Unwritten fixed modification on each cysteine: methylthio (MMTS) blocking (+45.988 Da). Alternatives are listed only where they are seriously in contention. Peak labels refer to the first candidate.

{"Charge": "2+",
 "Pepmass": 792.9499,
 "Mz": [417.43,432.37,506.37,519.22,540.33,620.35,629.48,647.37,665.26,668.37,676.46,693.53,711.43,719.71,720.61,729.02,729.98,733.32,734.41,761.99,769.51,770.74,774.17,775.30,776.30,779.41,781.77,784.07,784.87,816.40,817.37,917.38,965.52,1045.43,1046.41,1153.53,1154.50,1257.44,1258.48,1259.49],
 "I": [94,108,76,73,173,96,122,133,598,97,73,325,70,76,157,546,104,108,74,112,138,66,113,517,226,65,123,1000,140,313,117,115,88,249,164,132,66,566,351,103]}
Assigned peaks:
  432.37 y4
  519.22 y5 +S
  620.35 y6 +T
  816.40 y8 +PV
  917.38 y9 +T
  1045.43 y10 +K
  1257.44 y12 +PD
  629.48 y12(2+)
  693.53 y13(2+) +K
  729.02 y14(2+) +A
  540.33 b5
  668.37 b6 +K
  769.51 b7 +T
  965.52 b9 +PV
  1153.53 b11 +TS
  676.46 b13(2+) +PT
  784.07 p-H2O(2+)
  817.37 y8 13C
  1046.41 y10 13C
  1154.50 b11 13C
  1258.48 y12 13C
Best hit: KAKPDKTPVTSPTSK - 0.99
Calculated mass: 1583.8883 Da
Bond coverage: 10 of 14
Protein: Uncharacterized protein (BEMITA_LOCUS14304, A0A9P0CFS5)
Position in protein: 147-161
Observed mass: 1583.885 Da

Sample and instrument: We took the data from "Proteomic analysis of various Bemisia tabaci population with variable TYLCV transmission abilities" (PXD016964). This sample is of Bemisia tabaci origin. Sample details: material: whole adult insects; medium: cotton seedlings. Peptides were produced with trypsin as the protease. Mass spectrometer used: LTQ Orbitrap Velos. Low-resolution MS/MS; allow 0.5 m/z on fragment masses.